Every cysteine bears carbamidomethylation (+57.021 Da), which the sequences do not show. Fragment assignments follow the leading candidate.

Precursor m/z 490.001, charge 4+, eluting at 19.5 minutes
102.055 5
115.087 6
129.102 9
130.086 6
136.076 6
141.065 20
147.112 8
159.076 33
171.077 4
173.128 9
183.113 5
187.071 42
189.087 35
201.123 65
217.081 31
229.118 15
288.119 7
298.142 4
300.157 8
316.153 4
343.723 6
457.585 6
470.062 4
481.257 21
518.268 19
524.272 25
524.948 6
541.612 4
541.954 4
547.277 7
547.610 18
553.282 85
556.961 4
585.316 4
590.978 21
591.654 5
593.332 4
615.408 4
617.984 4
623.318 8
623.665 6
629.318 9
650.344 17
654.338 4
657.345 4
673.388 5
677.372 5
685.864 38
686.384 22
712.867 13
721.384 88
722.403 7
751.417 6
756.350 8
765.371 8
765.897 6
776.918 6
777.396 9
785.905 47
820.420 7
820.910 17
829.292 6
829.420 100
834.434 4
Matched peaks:
m/z 147.112: y1
m/z 650.344: y11(2+)
m/z 685.864: y12(2+)
m/z 721.384: y13(2+)
m/z 481.257: y13(3+)
m/z 785.905: y14(2+)
m/z 524.272: y14(3+)
m/z 829.420: y15(2+)
m/z 553.282: y15(3+)
m/z 590.978: y16(3+)
m/z 629.318: y17(3+)
m/z 187.071: b2
m/z 300.157: b3
m/z 129.102: y1-H2O
m/z 130.086: y1-NH3
m/z 201.123: y2-NH3
m/z 712.867: y13-NH3(2+)
m/z 777.396: y14-NH3(2+)
m/z 820.420: y15-H2O(2+)
m/z 820.910: y15-NH3(2+)
m/z 159.076: a2
m/z 189.087: internal SE-CO
m/z 217.081: internal SE
m/z 229.118: internal DL
m/z 288.119: internal SEA
m/z 102.055: imm. E
Top hit: ADLSEAANRNNDALRQAK
Certainty: 99%
PTMs: none; Chemical formula: C78H133N29O30; Calculated mass: 1955.9773 Da; Cleavages seen: 8 of 17; Protein match: Vimentin (VIM, P08670); Order not fixed by the main ion series: N8-A17

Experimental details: Organism(s): Homo sapiens. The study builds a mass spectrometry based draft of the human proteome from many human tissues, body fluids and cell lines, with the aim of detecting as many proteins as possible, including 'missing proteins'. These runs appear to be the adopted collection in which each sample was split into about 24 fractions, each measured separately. Fragment ions were generated by HCD.